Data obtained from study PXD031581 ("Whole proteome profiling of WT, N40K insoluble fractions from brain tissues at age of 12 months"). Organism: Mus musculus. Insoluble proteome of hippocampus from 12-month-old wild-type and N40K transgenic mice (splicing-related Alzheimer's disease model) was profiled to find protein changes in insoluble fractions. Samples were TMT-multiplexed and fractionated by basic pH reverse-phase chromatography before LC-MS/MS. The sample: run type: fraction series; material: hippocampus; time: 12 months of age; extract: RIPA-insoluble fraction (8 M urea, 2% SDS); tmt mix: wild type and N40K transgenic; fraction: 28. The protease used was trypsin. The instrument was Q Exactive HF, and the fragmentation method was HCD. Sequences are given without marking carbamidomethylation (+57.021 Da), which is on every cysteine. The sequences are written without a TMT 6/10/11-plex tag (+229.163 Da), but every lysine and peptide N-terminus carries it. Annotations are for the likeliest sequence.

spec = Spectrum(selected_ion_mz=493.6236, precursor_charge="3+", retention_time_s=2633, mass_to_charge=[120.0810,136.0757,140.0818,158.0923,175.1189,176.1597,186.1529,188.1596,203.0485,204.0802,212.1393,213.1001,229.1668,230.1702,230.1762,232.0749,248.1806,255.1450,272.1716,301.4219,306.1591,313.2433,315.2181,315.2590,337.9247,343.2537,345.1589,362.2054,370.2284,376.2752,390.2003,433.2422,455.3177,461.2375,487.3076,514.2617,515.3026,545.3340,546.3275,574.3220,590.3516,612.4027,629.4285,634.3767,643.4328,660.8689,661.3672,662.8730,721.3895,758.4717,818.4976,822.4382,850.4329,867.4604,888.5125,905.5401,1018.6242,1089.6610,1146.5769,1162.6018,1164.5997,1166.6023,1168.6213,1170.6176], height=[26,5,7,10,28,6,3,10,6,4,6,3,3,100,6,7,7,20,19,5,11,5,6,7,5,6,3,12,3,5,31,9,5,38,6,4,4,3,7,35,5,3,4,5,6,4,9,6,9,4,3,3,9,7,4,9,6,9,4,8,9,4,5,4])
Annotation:
  120.08 Imm-F
  158.09 y1-NH3
  175.12 y1
  230.17 cleaved tag
  255.15 y2-NH3
  272.17 y2
  315.22 y3^2+
  362.21 a1
  390.20 b1
  433.24 a2
  455.32 KP internal
  461.24 b2
  487.31 EK internal
  545.33 y7^2+
  546.33 a3
  574.32 b3
  612.40 y3-NH3
  629.43 y3
  634.38 FEK internal
  721.39 b4
  758.47 y4
  822.44 a5
  850.43 b5
  888.51 y5-NH3
  905.54 y5
  1018.62 y6
  1089.66 y7
Hits:
1. CALFEKPR | firm
Modifications: only the fixed ones | Formula: C61[13C]8H113N15[15N]2O16S | Theoretical neutral mass: 1477.8481 Da | Matched intensity: 67% | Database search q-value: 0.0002 | Source protein: Unconventional myosin-Va (Myo5a, Q99104) | Position in protein: 535-542 | Neutral mass: 1477.849 Da | Residues the ladder does not order: none